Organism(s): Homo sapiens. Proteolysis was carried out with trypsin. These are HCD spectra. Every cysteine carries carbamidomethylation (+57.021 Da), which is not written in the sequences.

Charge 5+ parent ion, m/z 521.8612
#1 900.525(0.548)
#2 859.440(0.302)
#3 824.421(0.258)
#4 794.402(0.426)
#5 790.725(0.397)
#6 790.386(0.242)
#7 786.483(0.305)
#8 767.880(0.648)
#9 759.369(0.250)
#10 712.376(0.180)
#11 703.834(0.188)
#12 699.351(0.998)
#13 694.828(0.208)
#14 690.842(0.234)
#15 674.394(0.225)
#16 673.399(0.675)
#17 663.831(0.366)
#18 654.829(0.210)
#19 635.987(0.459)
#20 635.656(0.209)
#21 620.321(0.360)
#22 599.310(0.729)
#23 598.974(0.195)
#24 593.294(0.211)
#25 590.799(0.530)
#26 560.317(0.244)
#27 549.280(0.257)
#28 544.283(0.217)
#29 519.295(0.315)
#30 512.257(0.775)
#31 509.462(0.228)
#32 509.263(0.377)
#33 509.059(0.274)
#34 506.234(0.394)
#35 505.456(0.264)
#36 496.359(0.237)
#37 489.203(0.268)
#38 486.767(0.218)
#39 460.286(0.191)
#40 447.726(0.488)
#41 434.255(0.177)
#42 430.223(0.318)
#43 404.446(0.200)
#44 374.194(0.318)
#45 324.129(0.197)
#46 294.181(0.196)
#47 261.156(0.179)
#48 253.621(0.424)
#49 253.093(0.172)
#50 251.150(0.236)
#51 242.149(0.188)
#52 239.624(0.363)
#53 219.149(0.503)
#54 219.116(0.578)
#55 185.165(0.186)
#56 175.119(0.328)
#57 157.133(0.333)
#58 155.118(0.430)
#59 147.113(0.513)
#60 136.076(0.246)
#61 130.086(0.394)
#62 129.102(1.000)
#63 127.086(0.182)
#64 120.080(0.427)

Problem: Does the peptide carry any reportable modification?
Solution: Yes, it is modified: oxidation on M1.

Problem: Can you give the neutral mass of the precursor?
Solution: Computed: 2604.270 Da. Method: (m/z − 1.00728) × 5.

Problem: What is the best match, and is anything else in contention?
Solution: M(ox)VADHLQFLHAECHNIIRQEK
Reliability: confident, 99%
Could also be: none

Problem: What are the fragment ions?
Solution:
- imm F, 120.080
- y1-H2O, 129.102
- y1-NH3, 130.086
- y1, 147.113
- a2, 219.116
- int(LQ), 242.149
- int(HL), 251.150
- int(DH), 253.093
- int(ADH), 324.129
- b5-CH4SO, 506.234
- precursor-CH4SO⁵⁺, 509.059
- precursor-CH4SO⁵⁺ M+1, 509.263
- precursor-CH4SO⁵⁺ M+2, 509.462
- y12³⁺, 512.257
- y8²⁺, 519.295
- y4, 560.317
- y9-NH3²⁺, 590.799
- y14³⁺, 598.974
- y9²⁺, 599.310
- y10-H2O²⁺, 654.829
- y10²⁺, 663.831
- y5, 673.399
- y11-NH3²⁺, 690.842
- y11²⁺, 699.351
- y12-NH3²⁺, 759.369
- y12²⁺, 767.880
- y6, 786.483
- y13²⁺, 824.421
- y7, 900.525

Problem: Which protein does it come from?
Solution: Cullin-2 (CUL2, Q13617), residues 270 to 290.